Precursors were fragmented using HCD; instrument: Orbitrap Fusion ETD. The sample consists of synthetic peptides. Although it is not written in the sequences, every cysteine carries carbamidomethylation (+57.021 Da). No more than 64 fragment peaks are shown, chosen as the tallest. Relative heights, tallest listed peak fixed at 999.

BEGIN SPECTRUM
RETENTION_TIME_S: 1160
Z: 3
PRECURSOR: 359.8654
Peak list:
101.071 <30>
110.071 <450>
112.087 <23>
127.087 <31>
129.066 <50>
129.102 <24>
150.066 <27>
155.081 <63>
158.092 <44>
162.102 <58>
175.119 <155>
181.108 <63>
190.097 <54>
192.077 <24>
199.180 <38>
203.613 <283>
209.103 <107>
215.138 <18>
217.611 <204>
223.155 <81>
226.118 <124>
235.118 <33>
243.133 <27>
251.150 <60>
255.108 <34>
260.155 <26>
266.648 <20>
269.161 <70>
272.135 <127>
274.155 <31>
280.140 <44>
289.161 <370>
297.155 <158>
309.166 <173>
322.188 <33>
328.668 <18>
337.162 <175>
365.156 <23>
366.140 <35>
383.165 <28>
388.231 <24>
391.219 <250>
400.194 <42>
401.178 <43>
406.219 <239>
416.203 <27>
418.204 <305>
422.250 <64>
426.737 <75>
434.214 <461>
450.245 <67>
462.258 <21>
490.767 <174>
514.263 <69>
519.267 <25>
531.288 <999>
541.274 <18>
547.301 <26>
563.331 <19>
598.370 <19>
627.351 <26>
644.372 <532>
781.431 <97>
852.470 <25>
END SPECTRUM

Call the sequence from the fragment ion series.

Neutral precursor mass: 1076.574 Da, from m/z 359.8654 at charge 3+.

y series, read from the C-terminus, beginning at water plus a proton (19.018):
y1 175.119: +156.101 = R
y2 289.161: +114.042 = N
y3 418.204: +129.043 = E
y4 531.288: +113.084 = L/I
y5 644.372: +113.084 = L/I
y6 781.431: +137.059 = H
y7 852.470: +71.039 = A
From the last y ion up to MH+: 225.11 = a gap, perhaps P + Q

b series, N-terminal end first, starting from the mass of a proton (1.007):
b2 155.081: +154.074 = a gap, perhaps G + P
b3 226.118: +71.037 = A
b4 297.155: +71.037 = A
b5 434.214: +137.059 = H
b6 547.301: +113.087 = L/I

That gives [gap 154.074]AAHLLENR; these steps do not settle the rest. Any L could be I.

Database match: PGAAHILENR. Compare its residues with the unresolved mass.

PG accounts for the 154.074 gap (calc. 154.074).
The peptide's calculated mass is 1076.573 Da.

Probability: 0.99
Peaks accounted for: internal GA-CO at 101.071, imm(H) at 110.071, imm(R-NH3) at 112.087, a2 at 127.087, internal GA at 129.066, b2 at 155.081, y1-NH3 at 158.092, y1 at 175.119, internal AH-CO at 181.108, internal AH at 209.103, internal LE-CO at 215.138, b5^2 at 217.611, internal HI-CO at 223.155, b3 at 226.118, internal LE at 243.133, internal HI at 251.150, a4 at 269.161, y2-NH3 at 272.135, b6^2 at 274.155, internal AAH at 280.140, y2 at 289.161, b4 at 297.155, internal AHI at 322.188, internal GAAH at 337.162, y6^2 at 391.219, y3-H2O at 400.194, y3-NH3 at 401.178, a5 at 406.219, b5-H2O at 416.203, y3 at 418.204, y7^2 at 426.737, b5 at 434.214, y8^2 at 462.258, y9^2 at 490.767, y4-NH3 at 514.263, y4 at 531.288, b6 at 547.301, y5-NH3 at 627.351, y5 at 644.372, y6 at 781.431, y7 at 852.470